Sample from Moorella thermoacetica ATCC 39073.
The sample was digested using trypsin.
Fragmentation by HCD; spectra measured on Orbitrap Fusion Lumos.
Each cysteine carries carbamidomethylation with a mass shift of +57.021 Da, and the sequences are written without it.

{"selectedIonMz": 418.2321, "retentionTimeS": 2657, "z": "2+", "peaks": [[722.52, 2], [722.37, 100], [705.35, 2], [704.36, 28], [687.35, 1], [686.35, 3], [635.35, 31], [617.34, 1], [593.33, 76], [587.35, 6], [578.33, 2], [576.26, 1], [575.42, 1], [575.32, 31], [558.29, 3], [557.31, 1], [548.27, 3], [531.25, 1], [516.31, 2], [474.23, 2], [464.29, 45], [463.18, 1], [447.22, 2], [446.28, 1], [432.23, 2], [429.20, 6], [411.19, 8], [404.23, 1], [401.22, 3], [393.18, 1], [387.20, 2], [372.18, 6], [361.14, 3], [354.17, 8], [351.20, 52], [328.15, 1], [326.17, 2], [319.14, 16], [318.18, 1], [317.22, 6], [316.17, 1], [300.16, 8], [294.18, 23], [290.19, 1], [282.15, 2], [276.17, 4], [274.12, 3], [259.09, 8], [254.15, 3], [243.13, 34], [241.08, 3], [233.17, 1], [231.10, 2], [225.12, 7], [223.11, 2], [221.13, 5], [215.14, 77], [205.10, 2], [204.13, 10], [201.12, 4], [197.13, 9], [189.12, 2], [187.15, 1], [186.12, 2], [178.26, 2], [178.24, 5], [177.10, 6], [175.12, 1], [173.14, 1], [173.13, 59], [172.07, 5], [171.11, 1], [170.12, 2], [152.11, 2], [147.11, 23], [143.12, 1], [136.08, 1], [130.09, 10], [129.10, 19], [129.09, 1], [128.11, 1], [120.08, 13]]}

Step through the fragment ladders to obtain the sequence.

The precursor ion at m/z 418.2321 carries charge 2+, so its neutral mass is 834.450 Da.

y series, read from the C-terminus, beginning at water plus a proton (19.018):
y1 147.11: +128.09 = K
y2 294.18: +147.07 = F
y3 351.20: +57.02 = G
y4 464.29: +113.09 = L/I
y5 593.33: +129.04 = E
y6 722.37: +129.04 = E
Going from the last y ion to the whole peptide (MH+): 113.09 = L/I

b ladder (N-terminus first), start = proton (1.007):
b2 243.13: +242.12 = a gap (could be E + L/I, or K + N, in either order)
b3 372.18: +129.05 = E

The matched peptide is LEELGFK, calculated mass 834.449 Da. Telling L from I takes more than these masses.

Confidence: firm
Fragment annotation: y1 at 147.11, y2 at 294.18, y3 at 351.20, y4 at 464.29, y5 at 593.33, y6 at 722.37, b2 at 243.13, b3 at 372.18, y1-H2O at 129.10, y1-NH3 at 130.09, y2-H2O at 276.17, y4-H2O at 446.28, y5-H2O at 575.32, y6-H2O at 704.36, b2-H2O at 225.12, b3-H2O at 354.17, a2 at 215.14, internal LG-CO at 143.12, internal LG at 171.11, internal GF-CO at 177.10, internal GF at 205.10, internal EE-CO at 231.10, internal EE-H2O at 241.08, internal EE at 259.09, internal ELG-H2O at 282.15, internal ELG at 300.16, internal LGF at 318.18, internal EELG at 429.20, internal ELGF at 447.22, imm F at 120.08